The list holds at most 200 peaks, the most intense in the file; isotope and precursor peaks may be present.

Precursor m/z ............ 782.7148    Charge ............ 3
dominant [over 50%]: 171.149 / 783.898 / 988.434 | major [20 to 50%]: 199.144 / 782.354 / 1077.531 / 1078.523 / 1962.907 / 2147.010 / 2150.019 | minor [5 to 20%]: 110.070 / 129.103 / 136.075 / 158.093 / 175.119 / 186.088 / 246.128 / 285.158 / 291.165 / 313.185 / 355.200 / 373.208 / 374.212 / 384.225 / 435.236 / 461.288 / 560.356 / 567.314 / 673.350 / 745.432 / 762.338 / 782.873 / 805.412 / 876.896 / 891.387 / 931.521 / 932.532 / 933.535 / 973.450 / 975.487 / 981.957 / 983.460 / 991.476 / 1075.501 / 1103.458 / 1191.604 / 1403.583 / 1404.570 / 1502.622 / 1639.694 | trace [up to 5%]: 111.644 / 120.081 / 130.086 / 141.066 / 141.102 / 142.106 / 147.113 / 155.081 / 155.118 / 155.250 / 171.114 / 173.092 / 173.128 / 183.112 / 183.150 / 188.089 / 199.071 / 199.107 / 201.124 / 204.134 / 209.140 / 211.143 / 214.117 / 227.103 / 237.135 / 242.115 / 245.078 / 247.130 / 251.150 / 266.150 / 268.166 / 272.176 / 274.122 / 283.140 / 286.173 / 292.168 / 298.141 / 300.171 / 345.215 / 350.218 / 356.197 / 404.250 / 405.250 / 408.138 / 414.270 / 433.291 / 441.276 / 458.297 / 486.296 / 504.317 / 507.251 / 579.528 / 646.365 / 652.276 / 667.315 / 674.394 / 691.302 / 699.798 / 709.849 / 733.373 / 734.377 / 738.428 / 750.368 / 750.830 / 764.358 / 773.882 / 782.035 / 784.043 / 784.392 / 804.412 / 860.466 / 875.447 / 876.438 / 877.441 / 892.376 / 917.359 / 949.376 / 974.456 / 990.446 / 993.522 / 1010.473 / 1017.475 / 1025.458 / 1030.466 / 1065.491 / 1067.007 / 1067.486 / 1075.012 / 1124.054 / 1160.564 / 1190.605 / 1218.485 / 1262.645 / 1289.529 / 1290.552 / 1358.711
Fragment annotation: no assignments
Best match: unassigned

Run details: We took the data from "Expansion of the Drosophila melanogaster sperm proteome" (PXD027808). The sample derives from Drosophila melanogaster. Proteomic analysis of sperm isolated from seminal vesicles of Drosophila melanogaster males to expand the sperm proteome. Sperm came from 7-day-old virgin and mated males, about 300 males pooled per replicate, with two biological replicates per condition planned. Conditions of this sample: strain: w1118; material: sperm from seminal vesicles; time: 7 days old; medium: cornmeal medium. The proteins had been digested by trypsin. Instrument of acquisition: Q Exactive.